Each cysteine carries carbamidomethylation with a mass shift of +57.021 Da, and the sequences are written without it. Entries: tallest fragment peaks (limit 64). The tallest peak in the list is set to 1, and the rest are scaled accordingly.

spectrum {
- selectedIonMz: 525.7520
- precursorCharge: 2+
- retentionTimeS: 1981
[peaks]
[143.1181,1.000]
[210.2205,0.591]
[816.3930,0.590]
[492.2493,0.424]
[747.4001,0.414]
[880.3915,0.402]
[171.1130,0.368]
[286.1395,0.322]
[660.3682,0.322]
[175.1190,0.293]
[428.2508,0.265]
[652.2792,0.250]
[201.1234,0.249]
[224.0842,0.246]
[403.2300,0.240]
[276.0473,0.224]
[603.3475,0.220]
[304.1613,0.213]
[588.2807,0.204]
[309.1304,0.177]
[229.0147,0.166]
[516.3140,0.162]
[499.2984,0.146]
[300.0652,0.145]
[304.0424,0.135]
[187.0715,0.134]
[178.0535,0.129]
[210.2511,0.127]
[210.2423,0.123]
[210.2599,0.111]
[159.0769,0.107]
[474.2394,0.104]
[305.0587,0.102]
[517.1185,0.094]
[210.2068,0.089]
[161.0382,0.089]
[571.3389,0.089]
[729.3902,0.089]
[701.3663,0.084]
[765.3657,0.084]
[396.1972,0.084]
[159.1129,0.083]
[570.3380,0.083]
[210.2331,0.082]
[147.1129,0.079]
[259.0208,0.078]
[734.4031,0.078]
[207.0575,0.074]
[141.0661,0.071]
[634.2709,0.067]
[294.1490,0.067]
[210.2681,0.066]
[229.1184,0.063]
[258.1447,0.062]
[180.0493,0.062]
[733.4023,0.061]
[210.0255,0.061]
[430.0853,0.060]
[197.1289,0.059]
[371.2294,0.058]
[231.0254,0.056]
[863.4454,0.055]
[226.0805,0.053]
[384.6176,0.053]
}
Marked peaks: 147.1129 [y1]; 294.1490 [y2]; 492.2493 [y4]; 652.2792 [y5]; 765.3657 [y6]; 880.3915 [y7]; 171.1130 [b2]; 286.1395 [b3]; 428.2508 [y4-CH4SO]; 474.2394 [y4-H2O]; 588.2807 [y5-CH4SO]; 634.2709 [y5-H2O]; 701.3663 [y6-CH4SO]; 816.3930 [y7-CH4SO]; 143.1181 [a2]; 258.1447 [a3]
Best candidate: AVDICPTM(ox)K
Match confidence: near certain
Formula: C43H75N11O15S2
Calculated monoisotopic mass: 1049.4886 Da
Mass error: +0.8 ppm
Source protein: Complement C5 (C5, P06684)
Position in protein: 1159-1167
Species: Mus musculus
Precursor neutral mass: 1049.489 Da
Residues the ladder does not order: A1-V2, P6-T7

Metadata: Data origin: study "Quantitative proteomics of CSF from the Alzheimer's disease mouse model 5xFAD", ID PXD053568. The biological source of the sample is Mus musculus. Conditions of this sample: material: cerebrospinal fluid. Digestion protease: trypsin. Fragment spectra were generated by HCD and measured on Q Exactive HF.